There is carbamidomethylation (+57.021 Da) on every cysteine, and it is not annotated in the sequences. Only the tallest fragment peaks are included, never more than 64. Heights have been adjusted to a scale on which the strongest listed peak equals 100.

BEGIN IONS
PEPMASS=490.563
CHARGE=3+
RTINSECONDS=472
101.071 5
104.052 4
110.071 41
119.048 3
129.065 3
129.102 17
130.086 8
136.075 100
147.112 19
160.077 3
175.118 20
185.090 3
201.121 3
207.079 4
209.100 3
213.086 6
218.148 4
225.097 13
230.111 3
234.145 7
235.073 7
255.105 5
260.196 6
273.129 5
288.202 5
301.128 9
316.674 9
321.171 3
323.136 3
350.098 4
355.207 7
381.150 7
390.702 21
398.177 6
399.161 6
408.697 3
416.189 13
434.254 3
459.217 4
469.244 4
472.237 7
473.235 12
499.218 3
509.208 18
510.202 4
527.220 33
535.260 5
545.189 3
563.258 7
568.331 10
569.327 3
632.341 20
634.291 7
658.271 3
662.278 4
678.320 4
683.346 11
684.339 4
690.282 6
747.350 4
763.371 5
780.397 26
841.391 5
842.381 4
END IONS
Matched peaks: 136.075 Imm-Y, 110.071 Imm-H, 527.220 b5, 780.397 y7, 390.702 y7(2+), 147.112 y1, 509.208 b5-H2O, 129.102 y1-H2O, 225.097 b2, 683.346 y6, 130.086 y1-NH3, 472.237 y8(2+), 563.258 int. PDVNH, 355.207 y3, 634.291 int. PDVNHA, 381.150 b4-H2O, 399.161 b4, 690.282 b6, 213.086 int. PD, 101.071 Imm-Q, 763.371 y7-NH3, 255.105 b5-H2O(2+), 218.148 y2, 209.100 int. HA, 185.090 int. PD-CO, 201.121 y2-NH3
Proposed peptide: HSSSQYPDVNHAK (confidence 99%)
Share of listed intensity explained: 64%; Bonds covered: 8 of 12; Specificity: one end was not made by the enzyme; Order not shown by the fragments: H1-S2, D8-N10

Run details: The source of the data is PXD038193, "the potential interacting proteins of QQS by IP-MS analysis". Derived from Arabidopsis thaliana. Sample conditions: material: anthers; time: flower stage 12-15; genotype: QQS overexpression (35S:QQS-Flag); extract: anti-FLAG immunoprecipitation. Protein cleavage by trypsin. Instrument and fragmentation method: LTQ, HCD.